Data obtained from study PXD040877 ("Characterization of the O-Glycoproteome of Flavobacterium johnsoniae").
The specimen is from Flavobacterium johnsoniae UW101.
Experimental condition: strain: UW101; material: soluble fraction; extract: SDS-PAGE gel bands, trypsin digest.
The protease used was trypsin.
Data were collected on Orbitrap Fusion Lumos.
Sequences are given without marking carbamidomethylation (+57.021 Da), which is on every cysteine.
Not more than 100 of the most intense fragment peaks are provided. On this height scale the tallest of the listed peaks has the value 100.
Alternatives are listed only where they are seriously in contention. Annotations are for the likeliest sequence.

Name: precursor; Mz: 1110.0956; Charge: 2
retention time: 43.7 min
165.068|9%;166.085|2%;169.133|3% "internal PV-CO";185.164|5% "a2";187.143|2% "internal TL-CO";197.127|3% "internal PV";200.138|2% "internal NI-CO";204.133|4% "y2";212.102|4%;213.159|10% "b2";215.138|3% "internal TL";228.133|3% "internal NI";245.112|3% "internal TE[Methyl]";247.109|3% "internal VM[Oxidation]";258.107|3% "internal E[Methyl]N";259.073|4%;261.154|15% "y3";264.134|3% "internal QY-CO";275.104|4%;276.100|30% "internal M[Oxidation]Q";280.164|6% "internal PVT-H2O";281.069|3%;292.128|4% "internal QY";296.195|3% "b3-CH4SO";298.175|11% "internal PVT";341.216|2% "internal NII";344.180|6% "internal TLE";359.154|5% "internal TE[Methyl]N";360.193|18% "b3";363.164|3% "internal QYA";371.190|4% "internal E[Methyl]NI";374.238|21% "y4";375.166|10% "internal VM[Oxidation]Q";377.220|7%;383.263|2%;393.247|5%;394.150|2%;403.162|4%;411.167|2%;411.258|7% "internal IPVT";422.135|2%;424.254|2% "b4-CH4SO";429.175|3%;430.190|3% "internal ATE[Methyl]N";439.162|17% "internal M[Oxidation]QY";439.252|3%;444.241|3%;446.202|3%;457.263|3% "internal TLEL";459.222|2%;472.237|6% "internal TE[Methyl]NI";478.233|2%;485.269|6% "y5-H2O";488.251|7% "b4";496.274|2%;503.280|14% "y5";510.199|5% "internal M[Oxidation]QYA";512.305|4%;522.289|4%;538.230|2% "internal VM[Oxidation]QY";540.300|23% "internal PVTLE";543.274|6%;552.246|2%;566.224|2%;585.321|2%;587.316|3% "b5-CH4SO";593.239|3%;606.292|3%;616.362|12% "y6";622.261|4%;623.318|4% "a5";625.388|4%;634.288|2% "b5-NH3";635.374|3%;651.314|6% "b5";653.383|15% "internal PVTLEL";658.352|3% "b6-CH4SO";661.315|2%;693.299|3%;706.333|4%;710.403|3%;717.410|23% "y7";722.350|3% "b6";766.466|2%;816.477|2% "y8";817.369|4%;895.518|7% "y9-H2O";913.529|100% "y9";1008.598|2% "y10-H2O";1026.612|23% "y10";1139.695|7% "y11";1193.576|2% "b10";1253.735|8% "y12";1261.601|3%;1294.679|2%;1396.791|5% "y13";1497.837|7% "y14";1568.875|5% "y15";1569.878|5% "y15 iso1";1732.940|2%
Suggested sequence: LVM[Oxidation]QYATE[Methyl]NIIPVTLELGGK 0.90
Modifications: oxidation on M3 and methylation on E8 | Elemental formula: C100H167N23O31S | Error: -6.9 ppm | Organism: Flavobacterium johnsoniae